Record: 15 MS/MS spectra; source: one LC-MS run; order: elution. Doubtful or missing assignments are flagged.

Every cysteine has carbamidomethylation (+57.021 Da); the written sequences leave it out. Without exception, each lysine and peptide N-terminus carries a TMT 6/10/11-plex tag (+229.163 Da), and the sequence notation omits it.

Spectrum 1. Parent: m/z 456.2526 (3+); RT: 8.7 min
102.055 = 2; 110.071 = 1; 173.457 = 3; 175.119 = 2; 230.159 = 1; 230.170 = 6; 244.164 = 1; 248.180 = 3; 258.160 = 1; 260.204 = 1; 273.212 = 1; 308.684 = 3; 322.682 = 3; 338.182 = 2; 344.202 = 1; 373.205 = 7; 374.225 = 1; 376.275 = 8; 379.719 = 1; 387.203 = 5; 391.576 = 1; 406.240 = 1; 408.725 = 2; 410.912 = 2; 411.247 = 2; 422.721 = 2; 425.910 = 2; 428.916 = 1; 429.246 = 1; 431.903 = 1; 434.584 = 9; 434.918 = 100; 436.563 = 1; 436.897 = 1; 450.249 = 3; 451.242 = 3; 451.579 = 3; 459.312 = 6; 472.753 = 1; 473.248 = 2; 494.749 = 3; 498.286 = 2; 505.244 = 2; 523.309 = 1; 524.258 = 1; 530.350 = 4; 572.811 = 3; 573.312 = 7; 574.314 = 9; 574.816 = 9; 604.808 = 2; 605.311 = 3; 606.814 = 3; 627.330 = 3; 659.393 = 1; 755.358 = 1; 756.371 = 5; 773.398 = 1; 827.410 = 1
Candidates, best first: {"REEEAM[+15.9949]K": 0.90}
Mass error: +2.3 ppm | Matched intensity: 58% | Cleavages seen: 5 of 6 | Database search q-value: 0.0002
What each peak is:
102.055	imm(E)
230.170	cleaved tag
258.160	b2^2
322.682	b3^2
376.275	y1
387.203	b4^2
422.721	b5^2
434.918	parent-CH4SO^3
450.249	parent-H2O^3
459.312	y2-CH4SO
498.286	b2-NH3
523.309	y2
530.350	y3-CH4SO
627.330	b3-NH3
659.393	y4-CH4SO
756.371	b4-NH3
773.398	b4
827.410	b5-NH3

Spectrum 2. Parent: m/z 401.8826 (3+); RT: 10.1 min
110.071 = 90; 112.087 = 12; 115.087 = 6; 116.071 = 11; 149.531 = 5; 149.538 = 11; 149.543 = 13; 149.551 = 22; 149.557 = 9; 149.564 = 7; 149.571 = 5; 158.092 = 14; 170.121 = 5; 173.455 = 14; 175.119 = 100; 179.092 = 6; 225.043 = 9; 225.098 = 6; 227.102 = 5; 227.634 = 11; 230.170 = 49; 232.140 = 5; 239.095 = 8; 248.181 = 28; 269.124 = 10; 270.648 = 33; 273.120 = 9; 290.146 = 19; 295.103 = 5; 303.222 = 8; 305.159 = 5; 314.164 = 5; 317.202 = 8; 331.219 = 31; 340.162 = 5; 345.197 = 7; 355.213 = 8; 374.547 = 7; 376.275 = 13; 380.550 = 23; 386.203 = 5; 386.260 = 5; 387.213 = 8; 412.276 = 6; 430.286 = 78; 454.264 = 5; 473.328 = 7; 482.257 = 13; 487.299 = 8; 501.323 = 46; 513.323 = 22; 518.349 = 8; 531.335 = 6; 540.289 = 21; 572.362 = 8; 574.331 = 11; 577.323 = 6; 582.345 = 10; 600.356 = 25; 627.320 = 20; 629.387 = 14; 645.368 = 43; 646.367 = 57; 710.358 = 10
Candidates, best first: {"TVM[+15.9949]SHLDR": 0.99}
Mass error: -1.7 ppm | Matched intensity: 55% | Cleavages seen: 6 of 7 | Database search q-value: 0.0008
What each peak is:
110.071	imm(H)
112.087	imm(R-NH3)
158.092	y1-NH3
175.119	y1
225.098	int(SH)
230.170	cleaved tag
270.648	y4^2
273.120	y2-NH3
290.146	y2
303.222	a1
305.159	y5-H2O^2
314.164	y5^2
331.219	b1
380.550	parent-CH4SO^3
386.203	y3-NH3
412.276	b2-H2O
430.286	b2
513.323	b3-CH4SO
540.289	y4
577.323	b3
600.356	b4-CH4SO
627.320	y5
710.358	y6-CH4SO

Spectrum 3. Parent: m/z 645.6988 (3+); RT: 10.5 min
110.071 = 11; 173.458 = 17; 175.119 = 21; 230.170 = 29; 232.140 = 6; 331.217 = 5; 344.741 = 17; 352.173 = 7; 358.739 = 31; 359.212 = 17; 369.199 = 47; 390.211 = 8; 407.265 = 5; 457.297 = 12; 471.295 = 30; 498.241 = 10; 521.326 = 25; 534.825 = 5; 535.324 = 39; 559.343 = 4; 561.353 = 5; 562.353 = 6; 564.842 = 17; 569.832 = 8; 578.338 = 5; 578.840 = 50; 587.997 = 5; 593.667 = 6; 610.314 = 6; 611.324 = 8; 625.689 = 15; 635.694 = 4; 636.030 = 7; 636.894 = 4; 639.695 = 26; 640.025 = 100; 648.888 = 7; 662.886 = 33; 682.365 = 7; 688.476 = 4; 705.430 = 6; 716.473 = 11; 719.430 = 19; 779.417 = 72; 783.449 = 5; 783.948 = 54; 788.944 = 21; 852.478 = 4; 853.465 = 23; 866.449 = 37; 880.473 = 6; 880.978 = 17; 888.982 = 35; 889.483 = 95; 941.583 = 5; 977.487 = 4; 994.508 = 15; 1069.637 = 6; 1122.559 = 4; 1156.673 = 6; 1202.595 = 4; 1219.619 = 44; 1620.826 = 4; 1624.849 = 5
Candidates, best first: {"EKPQQSPAIEHGR": 0.99}
Mass error: +0.3 ppm | Matched intensity: 70% | Cleavages seen: 12 of 12 | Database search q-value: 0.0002
What each peak is:
110.071	imm(H)
175.119	y1
230.170	cleaved tag
232.140	y2
331.217	a1
352.173	y3-NH3
358.739	b2^2
359.212	b1
369.199	y3
390.211	y7^2
407.265	b3^2
471.295	b4^2
498.241	y4
535.324	b5^2
569.832	b6-H2O^2
578.840	b6^2
610.314	y11^2
611.324	y5
639.695	parent-H2O^3
640.025	parent-NH3^3
662.886	b8^2
682.365	y6
688.476	a2
716.473	b2
719.430	b9^2
779.417	y7
783.948	b10^2
788.944	y12^2
852.478	b11^2
866.449	y8
941.583	b4
977.487	y9-NH3
994.508	y9
1069.637	b5
1122.559	y10
1156.673	b6
1202.595	y11-NH3
1219.619	y11

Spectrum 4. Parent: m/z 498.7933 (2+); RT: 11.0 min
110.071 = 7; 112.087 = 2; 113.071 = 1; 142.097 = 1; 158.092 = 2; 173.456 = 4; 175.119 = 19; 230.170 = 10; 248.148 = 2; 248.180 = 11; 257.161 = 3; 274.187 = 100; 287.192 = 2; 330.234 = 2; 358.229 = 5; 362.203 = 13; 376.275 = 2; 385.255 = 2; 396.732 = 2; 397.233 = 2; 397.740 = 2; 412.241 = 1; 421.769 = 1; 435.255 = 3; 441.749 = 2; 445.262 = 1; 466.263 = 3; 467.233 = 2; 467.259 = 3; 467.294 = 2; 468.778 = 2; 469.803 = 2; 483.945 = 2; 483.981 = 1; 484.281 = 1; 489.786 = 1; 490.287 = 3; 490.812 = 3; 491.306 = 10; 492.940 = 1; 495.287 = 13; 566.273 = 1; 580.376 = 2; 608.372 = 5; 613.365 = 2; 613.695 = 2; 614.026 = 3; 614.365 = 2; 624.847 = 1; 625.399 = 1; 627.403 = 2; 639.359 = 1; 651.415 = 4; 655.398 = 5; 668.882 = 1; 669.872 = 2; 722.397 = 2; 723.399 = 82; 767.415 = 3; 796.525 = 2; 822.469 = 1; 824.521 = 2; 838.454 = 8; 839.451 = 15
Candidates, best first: {"GAHIDVR": 0.99}
Mass error: +0.5 ppm | Matched intensity: 68% | Cleavages seen: 6 of 6 | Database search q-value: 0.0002
What each peak is:
110.071	imm(H)
112.087	imm(R-NH3)
158.092	y1-NH3
175.119	y1
230.170	cleaved tag
257.161	y2-NH3
274.187	y2
287.192	b1
330.234	a2
358.229	b2
362.203	b5^2
467.294	a3
489.786	parent-H2O^2
495.287	b3
580.376	a4
608.372	b4
639.359	y5
723.399	b5
822.469	b6

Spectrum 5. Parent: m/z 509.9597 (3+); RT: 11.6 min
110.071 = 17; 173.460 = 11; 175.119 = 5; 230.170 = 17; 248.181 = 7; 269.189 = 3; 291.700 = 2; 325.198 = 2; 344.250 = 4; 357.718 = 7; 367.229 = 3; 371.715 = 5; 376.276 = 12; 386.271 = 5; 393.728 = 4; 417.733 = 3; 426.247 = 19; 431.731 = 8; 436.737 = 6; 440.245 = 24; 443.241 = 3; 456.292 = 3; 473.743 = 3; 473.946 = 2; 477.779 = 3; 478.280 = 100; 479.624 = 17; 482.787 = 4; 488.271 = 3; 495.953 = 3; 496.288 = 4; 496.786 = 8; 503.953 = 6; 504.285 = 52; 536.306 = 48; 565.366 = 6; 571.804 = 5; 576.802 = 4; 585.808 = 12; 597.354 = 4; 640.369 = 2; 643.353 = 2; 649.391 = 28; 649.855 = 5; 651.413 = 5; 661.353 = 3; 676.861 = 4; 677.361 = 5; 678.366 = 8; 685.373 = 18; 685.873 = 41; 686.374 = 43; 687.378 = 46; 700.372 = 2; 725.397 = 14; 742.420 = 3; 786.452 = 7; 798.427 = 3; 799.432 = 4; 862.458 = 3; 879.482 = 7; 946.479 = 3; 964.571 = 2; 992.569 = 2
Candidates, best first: {"RPVCHLCK": 0.99}
Mass error: -0.4 ppm | Matched intensity: 42% | Cleavages seen: 6 of 7 | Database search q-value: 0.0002
What each peak is:
110.071	imm(H)
230.170	cleaved tag
291.700	b3^2
325.198	y3^2
371.715	b4^2
376.276	y1
386.271	b1
393.728	y4^2
431.731	b5-NH3^2
440.245	b5^2
473.743	y5^2
488.271	b6-NH3^2
496.786	b6^2
503.953	parent-H2O^3
504.285	parent-NH3^3
536.306	y2
565.366	b3-NH3
571.804	y7^2
576.802	b7^2
649.391	y3
725.397	b4-NH3
742.420	b4
786.452	y4
862.458	b5-NH3
879.482	b5
946.479	y5
964.571	a6
992.569	b6

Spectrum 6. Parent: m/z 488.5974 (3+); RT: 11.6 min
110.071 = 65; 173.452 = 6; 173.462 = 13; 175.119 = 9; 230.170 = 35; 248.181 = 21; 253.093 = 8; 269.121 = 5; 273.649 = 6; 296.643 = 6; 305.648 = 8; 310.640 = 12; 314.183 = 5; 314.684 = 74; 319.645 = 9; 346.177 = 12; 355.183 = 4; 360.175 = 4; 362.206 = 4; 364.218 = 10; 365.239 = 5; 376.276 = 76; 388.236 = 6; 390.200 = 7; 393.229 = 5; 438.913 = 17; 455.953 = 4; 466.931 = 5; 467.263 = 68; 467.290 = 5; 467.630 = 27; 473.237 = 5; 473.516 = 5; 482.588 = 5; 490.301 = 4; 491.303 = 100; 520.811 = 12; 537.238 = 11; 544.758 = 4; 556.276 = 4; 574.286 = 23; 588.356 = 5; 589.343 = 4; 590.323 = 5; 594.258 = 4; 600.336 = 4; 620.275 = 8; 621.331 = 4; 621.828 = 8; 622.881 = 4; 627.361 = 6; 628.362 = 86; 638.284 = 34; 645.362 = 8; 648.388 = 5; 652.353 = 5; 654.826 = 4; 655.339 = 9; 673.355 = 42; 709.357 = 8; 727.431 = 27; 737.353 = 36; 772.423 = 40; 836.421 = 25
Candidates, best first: {"CM[+15.9949]TVVHDK": 0.99}
Mass error: +1.8 ppm | Matched intensity: 73% | Cleavages seen: 7 of 7 | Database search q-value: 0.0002
What each peak is:
110.071	imm(H)
230.170	cleaved tag
253.093	int(HD)
314.684	y3^2
362.206	a1
364.218	y4^2
376.276	y1
390.200	b1
467.263	parent-CH4SO^3
473.237	b2-CH4SO
482.588	parent-H2O^3
491.303	y2
537.238	b2
544.758	b7^2
574.286	b3-CH4SO
620.275	b3-H2O
628.362	y3
638.284	b3
673.355	b4-CH4SO
709.357	a4
727.431	y4
737.353	b4
772.423	b5-CH4SO
836.421	b5

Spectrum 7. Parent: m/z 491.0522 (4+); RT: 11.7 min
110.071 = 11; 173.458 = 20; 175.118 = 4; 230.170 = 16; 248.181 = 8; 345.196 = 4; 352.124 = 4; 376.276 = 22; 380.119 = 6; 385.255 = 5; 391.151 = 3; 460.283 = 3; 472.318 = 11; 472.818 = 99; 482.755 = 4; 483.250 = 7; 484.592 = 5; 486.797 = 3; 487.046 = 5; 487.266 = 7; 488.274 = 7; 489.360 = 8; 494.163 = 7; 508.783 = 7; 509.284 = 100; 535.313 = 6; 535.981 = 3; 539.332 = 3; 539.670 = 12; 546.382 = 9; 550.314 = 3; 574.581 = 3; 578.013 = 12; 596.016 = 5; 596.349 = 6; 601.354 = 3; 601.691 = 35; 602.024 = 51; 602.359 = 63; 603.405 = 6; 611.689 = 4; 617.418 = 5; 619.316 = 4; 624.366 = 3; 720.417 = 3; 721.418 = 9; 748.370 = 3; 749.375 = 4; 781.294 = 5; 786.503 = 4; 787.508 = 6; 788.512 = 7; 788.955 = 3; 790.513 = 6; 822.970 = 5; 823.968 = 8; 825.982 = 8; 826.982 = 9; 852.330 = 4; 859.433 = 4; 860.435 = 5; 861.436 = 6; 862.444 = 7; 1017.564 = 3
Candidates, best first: {"DAEKDPNKK": 0.75}
What each peak is:
230.170	cleaved tag
345.196	b1
376.276	y1
472.818	y4^2
486.797	parent-NH3^4
487.046	parent-NH3^4 iso1
509.284	b5^2
539.670	y8^3
1017.564	b5

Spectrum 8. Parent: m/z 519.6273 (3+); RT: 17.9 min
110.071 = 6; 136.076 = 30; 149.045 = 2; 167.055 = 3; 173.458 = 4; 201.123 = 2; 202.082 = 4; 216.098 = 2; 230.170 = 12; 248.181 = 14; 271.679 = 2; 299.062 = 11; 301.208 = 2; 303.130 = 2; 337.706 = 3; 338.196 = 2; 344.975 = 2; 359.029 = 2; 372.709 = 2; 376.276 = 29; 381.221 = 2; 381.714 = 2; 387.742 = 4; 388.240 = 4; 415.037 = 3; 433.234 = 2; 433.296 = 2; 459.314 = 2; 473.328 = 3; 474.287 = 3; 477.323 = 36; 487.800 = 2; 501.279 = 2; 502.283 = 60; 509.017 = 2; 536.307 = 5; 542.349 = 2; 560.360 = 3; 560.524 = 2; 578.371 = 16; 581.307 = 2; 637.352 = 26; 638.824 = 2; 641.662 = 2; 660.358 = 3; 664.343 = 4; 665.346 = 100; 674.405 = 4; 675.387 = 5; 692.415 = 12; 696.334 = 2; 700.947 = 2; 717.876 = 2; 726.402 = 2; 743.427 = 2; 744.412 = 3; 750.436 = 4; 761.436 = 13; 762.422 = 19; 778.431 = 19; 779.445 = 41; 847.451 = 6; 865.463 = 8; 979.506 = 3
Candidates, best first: {"ASNYISNTTK": 0.99}
Mass error: -0.7 ppm | Matched intensity: 82% | Cleavages seen: 9 of 9 | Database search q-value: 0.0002
What each peak is:
136.076	imm(Y)
201.123	int(IS)
202.082	int(SN)
216.098	int(NT)
230.170	cleaved tag
301.208	b1
303.130	int(SNT)
337.706	y4-H2O^2
338.196	y4-NH3^2
376.276	y1
381.221	y5-H2O^2
381.714	y5-NH3^2
388.240	b2
459.314	y2-H2O
474.287	a3
477.323	y2
502.283	b3
560.360	y3-H2O
578.371	y3
637.352	a4
665.346	b4
674.405	y4-H2O
675.387	y4-NH3
692.415	y4
750.436	a5
761.436	y5-H2O
762.422	y5-NH3
778.431	b5
779.445	y5
847.451	b6-H2O
865.463	b6
979.506	b7

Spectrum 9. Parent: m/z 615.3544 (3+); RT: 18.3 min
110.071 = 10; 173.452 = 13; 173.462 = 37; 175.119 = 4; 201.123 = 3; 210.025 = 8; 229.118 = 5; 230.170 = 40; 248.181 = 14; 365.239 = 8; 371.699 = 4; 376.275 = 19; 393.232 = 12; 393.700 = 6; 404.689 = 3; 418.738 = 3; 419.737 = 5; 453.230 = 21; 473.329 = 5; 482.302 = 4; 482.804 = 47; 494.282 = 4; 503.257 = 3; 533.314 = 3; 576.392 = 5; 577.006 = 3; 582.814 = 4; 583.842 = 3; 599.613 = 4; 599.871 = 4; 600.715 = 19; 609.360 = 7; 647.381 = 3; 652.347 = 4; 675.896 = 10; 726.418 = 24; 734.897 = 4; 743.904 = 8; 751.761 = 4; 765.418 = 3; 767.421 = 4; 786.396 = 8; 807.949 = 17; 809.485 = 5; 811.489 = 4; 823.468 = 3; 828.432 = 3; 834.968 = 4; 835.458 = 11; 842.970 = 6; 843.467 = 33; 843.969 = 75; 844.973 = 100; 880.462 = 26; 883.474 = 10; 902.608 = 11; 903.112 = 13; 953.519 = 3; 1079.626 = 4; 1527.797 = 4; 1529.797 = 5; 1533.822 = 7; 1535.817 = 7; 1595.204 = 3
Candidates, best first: {"YTGTLDCAKK": 0.99}
Mass error: -3.7 ppm | Matched intensity: 28% | Cleavages seen: 7 of 9 | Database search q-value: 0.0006
What each peak is:
230.170	cleaved tag
365.239	a1
376.275	y1
393.232	b1
482.804	y4^2
494.282	b2
609.360	parent-H2O^3
647.381	y7^2
652.347	b4
675.896	y8^2
726.418	y9^2
734.897	b9^2
880.462	b6
1079.626	y5

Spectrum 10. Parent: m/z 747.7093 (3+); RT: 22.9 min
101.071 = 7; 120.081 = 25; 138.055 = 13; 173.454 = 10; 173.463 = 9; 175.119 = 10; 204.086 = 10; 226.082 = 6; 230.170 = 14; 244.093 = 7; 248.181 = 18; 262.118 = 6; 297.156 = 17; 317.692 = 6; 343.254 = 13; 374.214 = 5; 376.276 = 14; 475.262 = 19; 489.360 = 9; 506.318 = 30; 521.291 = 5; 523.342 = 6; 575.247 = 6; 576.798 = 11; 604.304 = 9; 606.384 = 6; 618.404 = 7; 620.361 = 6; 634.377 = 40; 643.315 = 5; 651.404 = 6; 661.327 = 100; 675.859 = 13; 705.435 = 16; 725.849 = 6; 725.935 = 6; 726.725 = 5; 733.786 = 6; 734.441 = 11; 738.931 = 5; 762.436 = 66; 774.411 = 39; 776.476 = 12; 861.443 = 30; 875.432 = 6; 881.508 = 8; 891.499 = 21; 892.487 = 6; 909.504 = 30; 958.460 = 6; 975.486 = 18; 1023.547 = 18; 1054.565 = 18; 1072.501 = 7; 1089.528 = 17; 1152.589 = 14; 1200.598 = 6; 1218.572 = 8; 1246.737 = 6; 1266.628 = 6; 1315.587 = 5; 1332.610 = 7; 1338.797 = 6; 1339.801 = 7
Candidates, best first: {"LYQQFNENNSIGETQAR": 0.99}
Mass error: +1.6 ppm | Matched intensity: 69% | Cleavages seen: 15 of 16 | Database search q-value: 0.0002
What each peak is:
101.071	imm(Q)
120.081	imm(F)
175.119	y1
226.082	int(NE-H2O)
230.170	cleaved tag
244.093	int(NE)
262.118	int(FN)
343.254	b1
374.214	y3
475.262	y4
506.318	b2
604.304	y5
606.384	a3
634.377	b3
643.315	y6-H2O
661.327	y6
734.441	a4
762.436	b4
774.411	y7
861.443	y8
881.508	a5
891.499	b5-H2O
909.504	b5
958.460	y9-NH3
975.486	y9
1023.547	b6
1072.501	y10-NH3
1089.528	y10
1152.589	b7
1218.572	y11
1266.628	b8
1315.587	y12-NH3
1332.610	y12

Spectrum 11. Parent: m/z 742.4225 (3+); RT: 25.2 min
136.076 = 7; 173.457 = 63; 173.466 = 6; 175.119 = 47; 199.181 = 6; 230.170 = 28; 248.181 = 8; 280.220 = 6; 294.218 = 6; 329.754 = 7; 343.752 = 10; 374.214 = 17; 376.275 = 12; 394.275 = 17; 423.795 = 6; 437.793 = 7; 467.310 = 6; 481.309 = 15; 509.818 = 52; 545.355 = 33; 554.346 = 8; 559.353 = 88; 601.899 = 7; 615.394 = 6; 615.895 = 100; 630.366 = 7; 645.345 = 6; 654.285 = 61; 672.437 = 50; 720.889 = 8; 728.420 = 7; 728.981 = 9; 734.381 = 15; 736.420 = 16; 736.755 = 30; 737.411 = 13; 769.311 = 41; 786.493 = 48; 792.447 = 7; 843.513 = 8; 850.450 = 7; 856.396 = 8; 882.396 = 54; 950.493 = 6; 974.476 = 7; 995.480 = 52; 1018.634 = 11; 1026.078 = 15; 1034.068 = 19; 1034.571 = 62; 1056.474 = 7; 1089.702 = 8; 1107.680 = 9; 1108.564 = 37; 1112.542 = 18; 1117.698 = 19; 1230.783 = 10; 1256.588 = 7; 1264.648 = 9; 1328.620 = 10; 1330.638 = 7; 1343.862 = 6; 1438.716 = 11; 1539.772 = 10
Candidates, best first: {"KVTSSGVLLLDNYSDR": 0.99}
Mass error: -0.5 ppm | Matched intensity: 68% | Cleavages seen: 13 of 15 | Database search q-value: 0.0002
What each peak is:
136.076	imm(Y)
175.119	y1
230.170	cleaved tag
294.218	b1^2
343.752	b2^2
394.275	b3^2
437.793	b4^2
481.309	b5^2
509.818	b6^2
559.353	b7^2
615.895	b8^2
654.285	y5
672.437	b9^2
728.981	b10^2
736.420	parent-H2O^3
736.755	parent-H2O^3 iso1
769.311	y6
786.493	b11^2
843.513	b12^2
882.396	y7
995.480	y8
1018.634	b6
1026.078	b15^2
1089.702	a7
1108.564	y9
1117.698	b7
1230.783	b8
1264.648	y11
1343.862	b9
1438.716	y13
1539.772	y14
Likely also present: SLAEGYFDAAGR (2+, m/z 743.38): y4 374.214, b4 630.366, b6 850.450, y8 856.396, y10 1056.474, b8 1112.542

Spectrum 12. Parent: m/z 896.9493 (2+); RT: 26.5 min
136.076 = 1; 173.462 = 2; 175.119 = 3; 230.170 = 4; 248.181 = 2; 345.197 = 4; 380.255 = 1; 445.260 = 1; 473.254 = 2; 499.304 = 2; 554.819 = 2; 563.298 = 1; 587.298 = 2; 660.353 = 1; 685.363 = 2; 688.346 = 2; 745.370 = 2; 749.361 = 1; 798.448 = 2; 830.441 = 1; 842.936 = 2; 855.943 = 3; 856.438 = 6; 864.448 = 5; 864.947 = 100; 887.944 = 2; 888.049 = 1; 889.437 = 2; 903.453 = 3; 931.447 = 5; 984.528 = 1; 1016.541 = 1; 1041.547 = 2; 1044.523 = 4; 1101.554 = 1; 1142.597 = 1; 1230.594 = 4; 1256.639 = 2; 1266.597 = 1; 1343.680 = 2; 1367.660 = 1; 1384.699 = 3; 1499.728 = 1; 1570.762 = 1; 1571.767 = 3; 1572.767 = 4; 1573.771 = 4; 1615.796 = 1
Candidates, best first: {"DQNTGWIGELGAM[+15.9949]R": 0.99}
Mass error: +3.6 ppm | Matched intensity: 77% | Cleavages seen: 11 of 13 | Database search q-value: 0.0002
What each peak is:
175.119	y1
230.170	cleaved tag
345.197	b1
445.260	a2
473.254	b2
563.298	y5
587.298	b3
660.353	a4
685.363	y7-CH4SO
688.346	b4
745.370	b5
749.361	y7
798.448	y8-CH4SO
864.947	parent-CH4SO^2
887.944	parent-H2O^2
903.453	a6
931.447	b6
984.528	y9-CH4SO
1016.541	a7
1041.547	y10-CH4SO
1044.523	b7
1101.554	b8
1142.597	y11-CH4SO
1230.594	b9
1256.639	y12-CH4SO
1343.680	b10
1384.699	y13-CH4SO

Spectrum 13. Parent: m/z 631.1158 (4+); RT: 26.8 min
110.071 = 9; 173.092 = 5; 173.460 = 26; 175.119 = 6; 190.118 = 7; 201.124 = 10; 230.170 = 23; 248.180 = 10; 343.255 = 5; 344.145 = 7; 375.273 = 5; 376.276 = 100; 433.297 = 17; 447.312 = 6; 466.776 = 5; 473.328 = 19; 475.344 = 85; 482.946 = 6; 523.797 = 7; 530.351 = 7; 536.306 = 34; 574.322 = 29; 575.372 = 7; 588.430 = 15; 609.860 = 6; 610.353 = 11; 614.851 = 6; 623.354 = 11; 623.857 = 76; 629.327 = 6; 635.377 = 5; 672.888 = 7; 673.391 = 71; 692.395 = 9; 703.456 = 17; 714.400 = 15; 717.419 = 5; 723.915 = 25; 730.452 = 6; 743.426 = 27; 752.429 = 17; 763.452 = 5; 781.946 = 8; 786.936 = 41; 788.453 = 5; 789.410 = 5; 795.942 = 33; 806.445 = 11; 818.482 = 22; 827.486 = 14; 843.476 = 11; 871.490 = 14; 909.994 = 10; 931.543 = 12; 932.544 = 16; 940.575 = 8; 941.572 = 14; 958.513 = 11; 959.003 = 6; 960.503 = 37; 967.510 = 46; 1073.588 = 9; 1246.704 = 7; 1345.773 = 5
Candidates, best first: {"KENSETVVTGSLDDLVK": 0.99}
Mass error: +3.4 ppm | Matched intensity: 64% | Cleavages seen: 12 of 16 | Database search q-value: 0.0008
What each peak is:
201.124	int(TV)
230.170	cleaved tag
344.145	int(LDD)
376.276	y1
475.344	y2
523.797	b5^2
574.322	b6^2
588.430	y3
614.851	b7-H2O^2
623.857	b7^2
673.391	b8^2
703.456	y4
723.915	b9^2
743.426	b10-H2O^2
752.429	b10^2
786.936	b11-H2O^2
795.942	b11^2
818.482	y5
843.476	b12-H2O^2
909.994	b13^2
958.513	b14-H2O^2
959.003	b14-NH3^2
967.510	b14^2
1073.588	b16^2
1246.704	b7
1345.773	b8
Likely also present: VDWLQSQNGVCK (3+, m/z 631.34): y2 536.306, y3 635.377, y4 692.395, y5 806.445, b5 871.490

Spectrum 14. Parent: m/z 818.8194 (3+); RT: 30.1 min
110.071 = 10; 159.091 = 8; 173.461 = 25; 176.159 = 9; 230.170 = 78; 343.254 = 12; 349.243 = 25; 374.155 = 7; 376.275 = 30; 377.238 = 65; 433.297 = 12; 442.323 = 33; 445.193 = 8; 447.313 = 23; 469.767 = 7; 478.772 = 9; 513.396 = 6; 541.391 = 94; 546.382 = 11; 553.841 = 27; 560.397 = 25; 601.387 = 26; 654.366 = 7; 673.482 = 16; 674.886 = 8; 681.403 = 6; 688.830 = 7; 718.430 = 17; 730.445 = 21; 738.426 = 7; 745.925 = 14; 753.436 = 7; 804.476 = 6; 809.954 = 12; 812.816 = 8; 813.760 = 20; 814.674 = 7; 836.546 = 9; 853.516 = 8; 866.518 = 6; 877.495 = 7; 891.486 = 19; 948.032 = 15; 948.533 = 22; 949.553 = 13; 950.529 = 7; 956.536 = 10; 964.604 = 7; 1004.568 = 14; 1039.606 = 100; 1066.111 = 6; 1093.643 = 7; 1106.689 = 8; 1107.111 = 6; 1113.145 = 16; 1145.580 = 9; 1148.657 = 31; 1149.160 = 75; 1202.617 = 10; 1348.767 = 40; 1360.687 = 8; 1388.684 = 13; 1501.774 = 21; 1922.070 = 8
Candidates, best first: {"FPGFAKPGTEQYLLAK": 0.99}
Mass error: +3.0 ppm | Matched intensity: 50% | Cleavages seen: 10 of 15 | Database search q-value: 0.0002
What each peak is:
230.170	cleaved tag
349.243	a1
376.275	y1
377.238	b1
447.313	y2
553.841	b6^2
560.397	y3
673.482	y4
674.886	y10^2
681.403	b9^2
730.445	int(PGFAK)
745.925	b10^2
809.954	b11^2
812.816	parent-H2O^3
836.546	y5
853.516	y11^2
891.486	b12^2
948.032	b13^2
948.533	b13^2 iso1
964.604	y6
1004.568	b14^2
1039.606	y15^2
1093.643	y7
1348.767	y10

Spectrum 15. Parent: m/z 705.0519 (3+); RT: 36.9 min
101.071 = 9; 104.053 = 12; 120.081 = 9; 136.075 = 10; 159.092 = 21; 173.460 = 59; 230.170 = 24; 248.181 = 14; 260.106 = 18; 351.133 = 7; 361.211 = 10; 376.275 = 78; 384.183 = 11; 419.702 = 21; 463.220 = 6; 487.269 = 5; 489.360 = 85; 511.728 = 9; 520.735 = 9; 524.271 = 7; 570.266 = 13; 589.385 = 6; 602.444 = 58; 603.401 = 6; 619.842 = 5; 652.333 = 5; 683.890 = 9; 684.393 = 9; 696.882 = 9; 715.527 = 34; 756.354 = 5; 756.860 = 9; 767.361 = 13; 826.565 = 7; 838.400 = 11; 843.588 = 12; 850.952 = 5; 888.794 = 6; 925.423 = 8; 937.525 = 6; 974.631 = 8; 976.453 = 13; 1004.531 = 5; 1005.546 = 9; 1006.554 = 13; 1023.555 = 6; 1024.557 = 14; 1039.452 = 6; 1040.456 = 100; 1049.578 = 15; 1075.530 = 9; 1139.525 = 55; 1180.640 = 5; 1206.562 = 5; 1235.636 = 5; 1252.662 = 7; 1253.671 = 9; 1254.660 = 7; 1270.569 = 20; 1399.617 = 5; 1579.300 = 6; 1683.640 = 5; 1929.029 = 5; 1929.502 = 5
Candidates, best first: {"FM[+15.9949]QDASDVMQLLLK": 0.99}
Mass error: -1.2 ppm | Matched intensity: 60% | Cleavages seen: 12 of 13 | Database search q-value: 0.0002
What each peak is:
101.071	imm(Q)
104.053	imm(M)
120.081	imm(F)
230.170	cleaved tag
260.106	int(MQ)
376.275	y1
489.360	y2
524.271	b2
602.444	y3
652.333	b3
715.527	y4
767.361	b4
826.565	y5-NH3
838.400	b5
843.588	y5
925.423	b6
974.631	y6
976.453	b7-CH4SO
1040.456	b7
1075.530	b8-CH4SO
1139.525	b8
1206.562	b9-CH4SO
1270.569	b9

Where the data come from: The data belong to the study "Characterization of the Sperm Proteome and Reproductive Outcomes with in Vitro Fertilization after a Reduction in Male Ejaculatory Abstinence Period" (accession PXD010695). Sample origin: Homo sapiens. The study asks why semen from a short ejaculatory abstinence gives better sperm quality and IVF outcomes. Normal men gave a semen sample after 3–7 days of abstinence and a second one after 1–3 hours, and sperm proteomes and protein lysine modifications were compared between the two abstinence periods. Sample conditions: material: sperm from semen; clinical group: normal. Enzyme: trypsin. Spectra were acquired by HCD fragmentation; the instrument was Orbitrap Fusion.